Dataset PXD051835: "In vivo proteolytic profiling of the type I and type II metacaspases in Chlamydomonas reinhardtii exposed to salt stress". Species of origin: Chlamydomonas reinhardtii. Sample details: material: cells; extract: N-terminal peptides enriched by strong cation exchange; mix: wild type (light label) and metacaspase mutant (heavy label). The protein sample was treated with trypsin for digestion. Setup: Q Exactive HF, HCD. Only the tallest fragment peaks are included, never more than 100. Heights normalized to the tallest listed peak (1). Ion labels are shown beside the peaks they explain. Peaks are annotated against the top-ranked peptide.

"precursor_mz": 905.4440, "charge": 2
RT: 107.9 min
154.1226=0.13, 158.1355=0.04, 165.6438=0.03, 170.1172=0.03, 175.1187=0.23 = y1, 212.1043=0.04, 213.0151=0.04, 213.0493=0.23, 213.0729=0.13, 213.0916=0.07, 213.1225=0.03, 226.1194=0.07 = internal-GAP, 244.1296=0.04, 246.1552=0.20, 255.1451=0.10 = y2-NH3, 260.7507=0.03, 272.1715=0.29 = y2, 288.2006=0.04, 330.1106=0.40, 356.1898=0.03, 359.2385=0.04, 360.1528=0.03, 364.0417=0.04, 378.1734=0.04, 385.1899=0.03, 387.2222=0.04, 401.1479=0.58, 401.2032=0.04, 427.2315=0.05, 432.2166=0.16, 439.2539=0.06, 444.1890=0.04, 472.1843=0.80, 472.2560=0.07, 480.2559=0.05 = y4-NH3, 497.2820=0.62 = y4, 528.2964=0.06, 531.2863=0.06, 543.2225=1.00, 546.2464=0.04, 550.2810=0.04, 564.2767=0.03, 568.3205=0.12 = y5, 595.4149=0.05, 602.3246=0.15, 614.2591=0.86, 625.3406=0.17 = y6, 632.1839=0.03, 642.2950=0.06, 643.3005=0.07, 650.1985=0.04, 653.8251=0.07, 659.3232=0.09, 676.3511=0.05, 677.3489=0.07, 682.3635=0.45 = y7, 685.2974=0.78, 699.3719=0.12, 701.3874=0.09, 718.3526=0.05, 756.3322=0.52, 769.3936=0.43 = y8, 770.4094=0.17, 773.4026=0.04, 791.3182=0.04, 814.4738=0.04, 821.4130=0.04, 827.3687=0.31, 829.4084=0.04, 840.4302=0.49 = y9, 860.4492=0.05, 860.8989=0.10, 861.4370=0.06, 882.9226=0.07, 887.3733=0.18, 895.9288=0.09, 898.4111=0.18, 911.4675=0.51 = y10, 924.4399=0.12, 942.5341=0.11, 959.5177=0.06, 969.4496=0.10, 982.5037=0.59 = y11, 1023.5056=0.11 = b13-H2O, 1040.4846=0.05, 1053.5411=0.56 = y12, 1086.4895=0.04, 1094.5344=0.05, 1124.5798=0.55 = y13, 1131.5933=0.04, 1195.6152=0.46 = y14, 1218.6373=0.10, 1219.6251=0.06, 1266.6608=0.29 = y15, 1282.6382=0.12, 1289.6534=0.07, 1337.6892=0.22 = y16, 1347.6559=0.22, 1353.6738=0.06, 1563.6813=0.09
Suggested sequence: QAMAAAAAAAAAASGGAPQPR
Reliability: strong
Modifications: none
Precursor error: -12.0 ppm
Intensity explained: 37%
Bond coverage: 15 of 20
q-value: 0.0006
Protein: SBP-type domain-containing protein (CHLRE_07g325738v5, A0A2K3DJE7)
Residues: 681-701
Species: Chlamydomonas reinhardtii
Neutral mass: 1808.873 Da
Order not shown by the fragments: Q1-A5, P18-Q19